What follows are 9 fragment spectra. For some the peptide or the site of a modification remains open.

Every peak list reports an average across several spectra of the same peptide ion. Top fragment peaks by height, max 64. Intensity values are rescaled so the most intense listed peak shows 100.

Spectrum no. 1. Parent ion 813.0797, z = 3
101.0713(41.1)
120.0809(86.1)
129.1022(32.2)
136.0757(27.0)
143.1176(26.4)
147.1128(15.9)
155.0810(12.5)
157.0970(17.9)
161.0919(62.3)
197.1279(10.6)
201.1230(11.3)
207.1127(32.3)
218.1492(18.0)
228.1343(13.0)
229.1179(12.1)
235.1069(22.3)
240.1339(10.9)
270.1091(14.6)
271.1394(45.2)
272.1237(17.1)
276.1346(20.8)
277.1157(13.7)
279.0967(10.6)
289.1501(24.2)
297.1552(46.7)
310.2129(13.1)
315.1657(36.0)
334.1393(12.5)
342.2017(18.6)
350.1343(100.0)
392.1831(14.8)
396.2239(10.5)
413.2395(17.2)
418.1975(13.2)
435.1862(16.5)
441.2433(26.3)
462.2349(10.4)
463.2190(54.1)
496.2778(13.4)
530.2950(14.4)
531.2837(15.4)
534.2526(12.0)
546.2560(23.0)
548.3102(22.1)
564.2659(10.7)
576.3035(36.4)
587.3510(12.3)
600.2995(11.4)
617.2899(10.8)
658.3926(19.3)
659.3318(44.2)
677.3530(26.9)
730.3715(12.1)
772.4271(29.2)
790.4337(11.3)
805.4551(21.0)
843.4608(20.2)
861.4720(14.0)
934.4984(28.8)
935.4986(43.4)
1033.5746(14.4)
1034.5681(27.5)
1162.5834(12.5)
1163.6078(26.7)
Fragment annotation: 161.0919 (y(2)); 289.1501 (y(3)); 530.2950 (y(6)); 235.1069 (b(2)); 350.1343 (b(3)); 463.2190 (b(4)); 576.3035 (b(5)); 677.3530 (b(6)); 790.4337 (b(7)); 861.4720 (b(8)); 271.1394 (y(3)-H2O); 272.1237 (y(3)-NH3); 772.4271 (b(7)-H2O); 843.4608 (b(8)-H2O); 207.1127 (a(2)); 548.3102 (a(5)); 201.1230 (int. DL-CO); 228.1343 (int. VAG); 229.1179 (int. DL); 276.1346 (int. FQ); 277.1157 (int. EF); 279.0967 (int. YD); 334.1393 (int. GEF); 342.2017 (int. DLL); 392.1831 (int. YDL); 101.0713 (immonium Q); 120.0809 (immonium F); 136.0757 (immonium Y)
Matches:
1. AYDLLTLAQGEFQADTAVAGLQAA (prob. 90%)

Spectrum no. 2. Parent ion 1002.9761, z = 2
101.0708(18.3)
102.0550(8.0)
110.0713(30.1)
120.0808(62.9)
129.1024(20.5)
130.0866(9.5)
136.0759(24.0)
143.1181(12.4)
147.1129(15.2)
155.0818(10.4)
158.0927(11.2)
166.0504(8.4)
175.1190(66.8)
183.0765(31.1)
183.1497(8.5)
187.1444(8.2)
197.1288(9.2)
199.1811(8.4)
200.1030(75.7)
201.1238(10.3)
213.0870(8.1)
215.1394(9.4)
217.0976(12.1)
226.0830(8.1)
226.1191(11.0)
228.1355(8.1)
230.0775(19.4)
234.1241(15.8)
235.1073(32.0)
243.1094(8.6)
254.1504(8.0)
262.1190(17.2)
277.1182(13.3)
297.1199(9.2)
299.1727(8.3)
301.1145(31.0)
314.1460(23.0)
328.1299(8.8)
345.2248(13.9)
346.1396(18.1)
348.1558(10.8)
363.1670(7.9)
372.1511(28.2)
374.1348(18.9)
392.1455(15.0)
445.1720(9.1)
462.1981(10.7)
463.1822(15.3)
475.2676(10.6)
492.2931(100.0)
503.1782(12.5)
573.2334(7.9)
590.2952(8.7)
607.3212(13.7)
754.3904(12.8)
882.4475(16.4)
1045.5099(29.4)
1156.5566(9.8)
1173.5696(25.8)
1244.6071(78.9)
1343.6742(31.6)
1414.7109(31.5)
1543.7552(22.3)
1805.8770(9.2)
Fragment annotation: 175.1190 (y(1)); 345.2248 (y(3)); 492.2931 (y(4)); 607.3212 (y(5)); 754.3904 (y(6)); 882.4475 (y(7)); 1045.5099 (y(8)); 1173.5696 (y(9)); 1244.6071 (y(10)); 1343.6742 (y(11)); 1414.7109 (y(12)); 1543.7552 (y(13)); 200.1030 (b(2)); 462.1981 (b(4)); 158.0927 (y(1)-NH3); 475.2676 (y(4)-NH3); 590.2952 (y(5)-NH3); 183.0765 (b(2)-NH3); 297.1199 (b(3)-H2O); 445.1720 (b(4)-NH3); 573.2334 (b(5)-H2O); 277.1182 (int. FE); 299.1727 (int. VAQ); 348.1558 (int. FEA); 363.1670 (int. AQY); 374.1348 (int. N(+0.98)FE-H2O); 392.1455 (int. N(+0.98)FE); 463.1822 (int. N(+0.98)FEA); 101.0708 (immonium Q); 102.0550 (immonium E); 120.0808 (immonium F); 136.0759 (immonium Y)
Matches:
1. AQN(+0.98)FEAVAQYQFDFGLR (prob. 99%)

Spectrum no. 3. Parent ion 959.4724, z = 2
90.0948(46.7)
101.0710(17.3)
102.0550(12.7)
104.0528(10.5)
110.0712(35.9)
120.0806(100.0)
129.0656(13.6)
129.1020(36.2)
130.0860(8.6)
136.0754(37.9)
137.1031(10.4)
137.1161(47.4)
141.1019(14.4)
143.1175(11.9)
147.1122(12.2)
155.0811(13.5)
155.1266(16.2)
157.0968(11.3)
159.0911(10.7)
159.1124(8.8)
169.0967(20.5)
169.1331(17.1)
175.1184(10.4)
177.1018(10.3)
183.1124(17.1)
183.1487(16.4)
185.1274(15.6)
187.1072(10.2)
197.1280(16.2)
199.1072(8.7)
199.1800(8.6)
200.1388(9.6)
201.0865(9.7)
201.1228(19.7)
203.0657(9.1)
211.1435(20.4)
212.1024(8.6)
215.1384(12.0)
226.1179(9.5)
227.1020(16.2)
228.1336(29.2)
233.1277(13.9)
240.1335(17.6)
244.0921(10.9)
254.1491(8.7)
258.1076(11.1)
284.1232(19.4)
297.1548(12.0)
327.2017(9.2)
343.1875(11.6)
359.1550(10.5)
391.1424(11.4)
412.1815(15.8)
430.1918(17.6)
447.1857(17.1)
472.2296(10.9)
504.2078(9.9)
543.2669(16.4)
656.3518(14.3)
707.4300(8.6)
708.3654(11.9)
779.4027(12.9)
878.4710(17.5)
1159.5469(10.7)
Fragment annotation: 147.1122 (y(1)); 129.1020 (y(1)-H2O); 130.0860 (y(1)-NH3); 102.0550 (immonium E); 120.0806 (immonium F)
Matches:
1. C(+39.99)AGFNNVDLDAAKELGLK (prob. 60%)

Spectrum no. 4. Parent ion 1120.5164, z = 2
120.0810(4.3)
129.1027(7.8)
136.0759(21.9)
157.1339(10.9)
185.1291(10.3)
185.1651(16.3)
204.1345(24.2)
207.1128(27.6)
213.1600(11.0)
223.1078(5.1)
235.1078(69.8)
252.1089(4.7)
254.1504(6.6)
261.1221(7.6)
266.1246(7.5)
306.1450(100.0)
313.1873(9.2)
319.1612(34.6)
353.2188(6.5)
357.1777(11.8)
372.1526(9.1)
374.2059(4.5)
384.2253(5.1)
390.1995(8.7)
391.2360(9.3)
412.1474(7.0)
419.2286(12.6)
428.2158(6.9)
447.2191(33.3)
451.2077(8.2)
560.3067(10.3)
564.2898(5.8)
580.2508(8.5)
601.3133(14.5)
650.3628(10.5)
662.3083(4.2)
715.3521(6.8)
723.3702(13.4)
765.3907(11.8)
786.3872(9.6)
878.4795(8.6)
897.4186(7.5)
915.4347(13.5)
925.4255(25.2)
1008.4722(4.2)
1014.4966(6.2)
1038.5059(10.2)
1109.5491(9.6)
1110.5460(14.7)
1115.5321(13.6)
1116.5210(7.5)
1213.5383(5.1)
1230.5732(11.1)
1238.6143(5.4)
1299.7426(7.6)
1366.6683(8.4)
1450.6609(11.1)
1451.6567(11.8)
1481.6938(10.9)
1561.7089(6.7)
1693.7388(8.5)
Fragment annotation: 223.1078 (y(2)); 601.3133 (y(5)); 715.3521 (y(6)); 786.3872 (y(7)); 915.4347 (y(8)); 1014.4966 (y(9)); 1230.5732 (y(11)); 1450.6609 (y(13)); 1693.7388 (y(15)); 235.1078 (b(2)); 306.1450 (b(3)); 419.2286 (b(4)); 662.3083 (b(6)); 447.2191 (y(4)-NH3); 897.4186 (y(8)-H2O); 1213.5383 (y(11)-NH3); 1561.7089 (y(14)-NH3); 207.1128 (a(2)); 391.2360 (a(4)); 157.1339 (int. AL-CO); 185.1291 (int. AL); 252.1089 (int. NH); 266.1246 (int. HQ); 313.1873 (int. ALQ); 357.1777 (int. LQD); 372.1526 (int. QDQ); 428.2158 (int. ALQD); 451.2077 (int. ANHQ); 120.0810 (immonium F); 136.0759 (immonium Y); 1451.6567 (y(13) M+1)
Matches:
1. AYALQDQGYDTVEANHQLGF (prob. 99%)

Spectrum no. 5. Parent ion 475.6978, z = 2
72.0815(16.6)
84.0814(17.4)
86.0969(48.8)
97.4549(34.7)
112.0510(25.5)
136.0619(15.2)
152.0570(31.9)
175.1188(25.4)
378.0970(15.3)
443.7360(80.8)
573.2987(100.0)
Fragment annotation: 175.1188 (y(1)); 573.2987 (y(5)); 378.0970 (b(3))
Matches:
1. DDM(+15.99)PEATR (prob. 90%)

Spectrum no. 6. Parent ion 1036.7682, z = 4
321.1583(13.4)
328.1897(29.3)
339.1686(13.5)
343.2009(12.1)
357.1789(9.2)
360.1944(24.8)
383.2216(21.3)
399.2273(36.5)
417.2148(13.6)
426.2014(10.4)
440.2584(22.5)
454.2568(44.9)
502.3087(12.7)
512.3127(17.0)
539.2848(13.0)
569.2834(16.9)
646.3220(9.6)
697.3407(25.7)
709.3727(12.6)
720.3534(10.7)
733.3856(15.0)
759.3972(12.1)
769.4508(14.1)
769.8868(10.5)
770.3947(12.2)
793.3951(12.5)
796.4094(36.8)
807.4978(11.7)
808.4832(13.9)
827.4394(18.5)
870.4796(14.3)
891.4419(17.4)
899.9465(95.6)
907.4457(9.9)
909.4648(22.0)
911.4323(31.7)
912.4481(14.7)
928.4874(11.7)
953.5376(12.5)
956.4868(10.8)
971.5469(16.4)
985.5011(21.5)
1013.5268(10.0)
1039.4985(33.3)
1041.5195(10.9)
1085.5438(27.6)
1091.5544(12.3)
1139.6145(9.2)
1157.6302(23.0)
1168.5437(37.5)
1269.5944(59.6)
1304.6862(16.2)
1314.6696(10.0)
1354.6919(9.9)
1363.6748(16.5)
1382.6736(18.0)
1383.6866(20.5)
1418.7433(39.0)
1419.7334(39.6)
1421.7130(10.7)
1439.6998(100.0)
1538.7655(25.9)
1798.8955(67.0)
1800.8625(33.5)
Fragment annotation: 383.2216 (y(3)); 454.2568 (y(4)); 569.2834 (y(5)); 697.3407 (y(6)); 796.4094 (y(7)); 911.4323 (y(8)); 1039.4985 (y(9)); 1168.5437 (y(10)); 1269.5944 (y(11)); 1382.6736 (y(12)); 1439.6998 (y(13)); 720.3534 (y(13)^2+); 1538.7655 (y(14)); 769.8868 (y(14)^2+); 1798.8955 (y(16)); 899.9465 (y(16)^2+); 956.4868 (y(17)^2+); 1314.6696 (y(25)^2+); 328.1897 (b(3)); 399.2273 (b(4)); 512.3127 (b(5)); 769.4508 (b(7)); 971.5469 (b(9)); 1157.6302 (b(10)); 1304.6862 (b(11)); 1419.7334 (b(12)); 891.4419 (y(16)-NH3^2+); 953.5376 (b(9)-H2O); 1139.6145 (b(10)-H2O); 357.1789 (int. PGTT); 360.1944 (int. PYV); 417.2148 (int. PYVG); 770.3947 (y(14)^2+ M+1); 912.4481 (y(8) M+1); 1383.6866 (y(12) M+1)
Matches:
1. DLVALKETTWFN(+0.98)PGTTSLAEGLPYVGLTEQDVQDAHAR (prob. 99%)

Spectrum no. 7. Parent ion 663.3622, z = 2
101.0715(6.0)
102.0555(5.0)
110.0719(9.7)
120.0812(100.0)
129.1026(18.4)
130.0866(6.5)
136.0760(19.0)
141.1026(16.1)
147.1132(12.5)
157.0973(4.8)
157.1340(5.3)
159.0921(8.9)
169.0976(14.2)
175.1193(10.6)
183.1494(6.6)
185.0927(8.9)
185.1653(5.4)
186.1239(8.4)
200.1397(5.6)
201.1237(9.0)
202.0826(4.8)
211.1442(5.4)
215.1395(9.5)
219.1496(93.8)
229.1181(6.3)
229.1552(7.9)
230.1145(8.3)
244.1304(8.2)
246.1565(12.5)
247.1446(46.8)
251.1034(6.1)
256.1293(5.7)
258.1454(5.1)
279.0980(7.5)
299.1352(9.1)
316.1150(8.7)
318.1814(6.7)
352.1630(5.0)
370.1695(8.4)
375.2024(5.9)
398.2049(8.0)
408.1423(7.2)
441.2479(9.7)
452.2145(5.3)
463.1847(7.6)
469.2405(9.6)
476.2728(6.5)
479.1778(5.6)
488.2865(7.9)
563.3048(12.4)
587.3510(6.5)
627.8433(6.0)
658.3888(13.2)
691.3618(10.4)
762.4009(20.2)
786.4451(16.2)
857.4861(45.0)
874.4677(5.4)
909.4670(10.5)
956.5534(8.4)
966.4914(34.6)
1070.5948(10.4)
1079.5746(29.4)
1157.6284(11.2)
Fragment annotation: 175.1193 (y(1)); 246.1565 (y(2)); 375.2024 (y(3)); 488.2865 (y(4)); 587.3510 (y(5)); 658.3888 (y(6)); 786.4451 (y(7)); 857.4861 (y(8)); 956.5534 (y(9)); 1070.5948 (y(10)); 1157.6284 (y(11)); 627.8433 (y(12)^2+); 169.0976 (b(2)); 256.1293 (b(3)); 370.1695 (b(4)); 469.2405 (b(5)); 352.1630 (b(4)-H2O); 452.2145 (b(5)-NH3); 141.1026 (a(2)); 441.2479 (a(5)); 299.1352 (int. PSN); 398.2049 (int. PSNV); 101.0715 (immonium Q); 102.0555 (immonium E)
Matches:
1. APSNVAQAVIEAR (prob. 99%)

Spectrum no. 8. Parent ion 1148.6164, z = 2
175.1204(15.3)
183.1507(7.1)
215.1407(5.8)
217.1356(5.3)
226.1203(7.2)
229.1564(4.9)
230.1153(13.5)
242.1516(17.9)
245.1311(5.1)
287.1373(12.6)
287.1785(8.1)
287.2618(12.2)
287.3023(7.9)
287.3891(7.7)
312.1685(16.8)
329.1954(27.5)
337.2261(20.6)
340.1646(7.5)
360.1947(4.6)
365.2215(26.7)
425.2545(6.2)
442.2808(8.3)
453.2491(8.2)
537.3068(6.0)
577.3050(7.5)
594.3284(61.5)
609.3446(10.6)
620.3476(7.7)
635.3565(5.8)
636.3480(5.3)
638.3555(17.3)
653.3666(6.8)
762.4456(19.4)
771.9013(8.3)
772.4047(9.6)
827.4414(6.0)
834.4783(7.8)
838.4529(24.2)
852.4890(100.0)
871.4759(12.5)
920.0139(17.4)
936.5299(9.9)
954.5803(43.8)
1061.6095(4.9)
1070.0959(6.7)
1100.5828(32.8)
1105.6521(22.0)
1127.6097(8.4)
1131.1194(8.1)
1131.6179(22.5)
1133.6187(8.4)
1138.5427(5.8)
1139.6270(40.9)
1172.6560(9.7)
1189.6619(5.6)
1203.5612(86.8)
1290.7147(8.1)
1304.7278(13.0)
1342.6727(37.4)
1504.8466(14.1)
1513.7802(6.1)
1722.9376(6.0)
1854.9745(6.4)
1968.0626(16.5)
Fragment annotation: 175.1204 (y(1)); 329.1954 (y(3)); 442.2808 (y(4)); 954.5803 (y(10)); 762.4456 (y(15)^2+); 920.0139 (y(18)^2+); 1342.6727 (b(13)); 1854.9745 (b(19)); 1968.0626 (b(20)); 312.1685 (y(3)-NH3); 425.2545 (y(4)-NH3); 1722.9376 (y(17)-NH3); 1139.6270 (prec-H2O^2+); 230.1153 (int. ASA); 242.1516 (int. GIA)
Matches:
1. ASGLEVSENAIRDGIASAILPGR (prob. 90%)

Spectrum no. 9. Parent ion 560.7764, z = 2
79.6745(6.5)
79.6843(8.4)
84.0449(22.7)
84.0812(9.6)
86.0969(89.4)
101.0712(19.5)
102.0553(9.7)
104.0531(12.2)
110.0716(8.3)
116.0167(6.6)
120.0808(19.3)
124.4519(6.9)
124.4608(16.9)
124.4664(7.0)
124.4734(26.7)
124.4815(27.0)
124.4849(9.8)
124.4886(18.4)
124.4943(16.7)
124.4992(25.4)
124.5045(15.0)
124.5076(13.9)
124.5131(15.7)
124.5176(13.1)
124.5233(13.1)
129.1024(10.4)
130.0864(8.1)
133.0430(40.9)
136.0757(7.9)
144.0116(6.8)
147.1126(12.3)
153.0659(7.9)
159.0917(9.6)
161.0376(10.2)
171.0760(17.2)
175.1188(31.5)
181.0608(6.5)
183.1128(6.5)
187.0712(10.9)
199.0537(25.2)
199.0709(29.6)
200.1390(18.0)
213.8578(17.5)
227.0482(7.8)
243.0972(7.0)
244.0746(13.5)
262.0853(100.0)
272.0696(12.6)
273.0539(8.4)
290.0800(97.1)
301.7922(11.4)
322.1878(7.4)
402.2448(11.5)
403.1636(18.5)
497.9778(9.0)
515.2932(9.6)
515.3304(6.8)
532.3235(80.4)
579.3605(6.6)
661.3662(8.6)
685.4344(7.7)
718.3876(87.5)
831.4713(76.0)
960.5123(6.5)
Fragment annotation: 175.1188 (y(1)); 322.1878 (y(2)); 532.3235 (y(4)); 661.3662 (y(5)); 718.3876 (y(6)); 831.4713 (y(7)); 960.5123 (y(8)); 290.0800 (b(2)); 403.1636 (b(3)); 515.2932 (y(4)-NH3); 272.0696 (b(2)-H2O); 133.0430 (a(1)); 262.0853 (a(2)); 187.0712 (int. GE); 84.0449 (immonium E-H2O); 86.0969 (immonium L/I); 102.0553 (immonium E); 120.0808 (immonium F)
Matches:
1. C(+57.02)ELGEPLFR (prob. 99%)

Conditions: Source organism: Escherichia coli. Fragmentation mode: HCD.